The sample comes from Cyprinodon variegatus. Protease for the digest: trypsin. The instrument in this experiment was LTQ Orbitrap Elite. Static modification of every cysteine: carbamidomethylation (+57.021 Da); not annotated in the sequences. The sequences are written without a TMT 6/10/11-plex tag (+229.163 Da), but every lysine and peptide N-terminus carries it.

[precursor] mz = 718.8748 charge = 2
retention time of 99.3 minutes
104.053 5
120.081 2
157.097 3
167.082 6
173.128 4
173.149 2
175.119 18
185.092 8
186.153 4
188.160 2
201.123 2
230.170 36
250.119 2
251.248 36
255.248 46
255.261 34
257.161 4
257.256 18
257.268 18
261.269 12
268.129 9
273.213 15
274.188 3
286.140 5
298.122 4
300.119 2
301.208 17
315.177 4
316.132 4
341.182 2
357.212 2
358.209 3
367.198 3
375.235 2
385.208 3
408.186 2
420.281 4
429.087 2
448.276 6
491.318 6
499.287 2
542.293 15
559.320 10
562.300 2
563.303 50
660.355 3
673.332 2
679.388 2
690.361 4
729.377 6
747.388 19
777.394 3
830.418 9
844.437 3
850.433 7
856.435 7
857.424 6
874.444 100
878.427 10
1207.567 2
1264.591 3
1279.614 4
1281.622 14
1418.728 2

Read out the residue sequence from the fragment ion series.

The precursor at m/z 718.8748, charge 2+, has a neutral mass of 1435.735 Da.

y ladder, starting at 19.018 for water plus a proton, read from the C-terminus:
y1 175.119: +156.101 = R
y2 274.188: +99.069 = V
y3 375.235: +101.047 = T
y5 559.320: +184.085 = a gap that may be P + S (this step gives no order)
y6 690.361: +131.041 = M
y7 777.394: +87.033 = S
y8 874.444: +97.050 = P
Going from the last y ion to the whole peptide (MH+): 562.30 = a gap that may be F + W, after taking off the terminal +229.16 (this step gives no order)

The b-ion series, read from the N-terminus, with a start of 1.007 (one proton):
b1 301.208: +300.201 = A with the terminal +229.16
b2 448.276: +147.068 = F
b3 563.303: +115.027 = D
b4 660.355: +97.052 = P
b5 747.388: +87.033 = S
b6 878.427: +131.039 = M

Partial sequence: AFDPSM<gap 184.085>TVR.

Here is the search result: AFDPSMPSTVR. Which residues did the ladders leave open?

184.085: PS, 184.085 by calculation
Whole peptide: calculated 1435.733 Da, measured 1435.735.

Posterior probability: 99%
Peak labels: {"175.119": "y1", "274.188": "y2", "375.235": "y3", "559.320": "y5", "690.361": "y6", "777.394": "y7", "874.444": "y8", "301.208": "b1", "448.276": "b2", "563.303": "b3", "660.355": "b4", "747.388": "b5", "878.427": "b6", "257.161": "y2-NH3", "358.209": "y3-NH3", "542.293": "y5-NH3", "673.332": "y6-NH3", "856.435": "y8-H2O", "857.424": "y8-NH3", "729.377": "b5-H2O", "273.213": "a1", "420.281": "a2", "850.433": "a6", "157.097": "internal PS-CO", "167.082": "internal PS-H2O", "173.128": "internal TV-CO", "185.092": "internal PS", "201.123": "internal TV", "268.129": "internal PST-H2O", "286.140": "internal PST", "298.122": "internal PSM-H2O", "300.119": "internal DPS", "316.132": "internal PSM", "385.208": "internal PSTV", "104.053": "M immonium", "120.081": "F immonium", "230.170": "cleaved tag"}